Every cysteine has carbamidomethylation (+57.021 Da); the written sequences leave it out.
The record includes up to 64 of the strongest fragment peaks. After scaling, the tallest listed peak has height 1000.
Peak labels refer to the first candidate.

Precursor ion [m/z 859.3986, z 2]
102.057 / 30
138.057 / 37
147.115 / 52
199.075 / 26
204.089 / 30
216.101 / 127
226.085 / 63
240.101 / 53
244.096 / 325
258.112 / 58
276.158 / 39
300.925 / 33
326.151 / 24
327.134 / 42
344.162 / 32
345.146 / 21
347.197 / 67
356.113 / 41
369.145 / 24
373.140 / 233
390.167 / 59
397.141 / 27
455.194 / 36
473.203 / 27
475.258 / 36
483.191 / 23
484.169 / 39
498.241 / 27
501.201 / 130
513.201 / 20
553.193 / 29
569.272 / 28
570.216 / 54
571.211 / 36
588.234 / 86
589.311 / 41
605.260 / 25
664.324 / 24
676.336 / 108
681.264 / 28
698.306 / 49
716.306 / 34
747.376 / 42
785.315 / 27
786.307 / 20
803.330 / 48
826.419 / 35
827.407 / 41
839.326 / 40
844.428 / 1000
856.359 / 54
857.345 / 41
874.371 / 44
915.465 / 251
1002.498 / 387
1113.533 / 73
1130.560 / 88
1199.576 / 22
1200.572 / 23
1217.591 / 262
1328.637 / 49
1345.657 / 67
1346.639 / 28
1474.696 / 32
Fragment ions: 102.06 is immonium E, 147.12 is y1, 216.10 is a2, 226.09 is b2-18, 240.10 is internal-EQ-18, 244.10 is b2, 258.11 is internal-EQ, 276.16 is y2, 326.15 is internal-QSQ-18, 344.16 is internal-QSQ, 345.15 is a3, 347.20 is y3, 356.11 is b3-17, 373.14 is b3, 473.20 is a4, 475.26 is y4, 483.19 is b4-18, 484.17 is b4-17, 498.24 is internal-PASNQ, 501.20 is b4, 569.27 is internal-PASNQA, 571.21 is b5-17, 588.23 is b5, 664.32 is y13-18^2, 676.34 is y6, 747.38 is y7, 785.32 is b7-18, 786.31 is b7-17, 803.33 is b7, 826.42 is y8-18, 827.41 is y8-17, 844.43 is y8, 856.36 is b8-18, 857.35 is b8-17, 874.37 is b8, 915.47 is y9, 1002.50 is y10, 1113.53 is y11-17, 1130.56 is y11, 1199.58 is y12-18, 1200.57 is y12-17, 1217.59 is y12, 1328.64 is y13-17, 1345.66 is y13, 1474.70 is y14
Possible sequences: {"NEEQSQSAPASNQAEK": "99%"}
Modifications: none | Explained intensity: 87% | Observed mass: 1716.783 Da | Residues the ladder does not order: N1-E2, S11-N12

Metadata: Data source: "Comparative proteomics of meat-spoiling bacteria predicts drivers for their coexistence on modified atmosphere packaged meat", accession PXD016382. The sample: material: bacterial cells; medium: meat simulation medium; time: exponential growth phase. Enzyme used for proteolysis: trypsin. The spectra come from Q Exactive HF-X, and fragmentation was by HCD.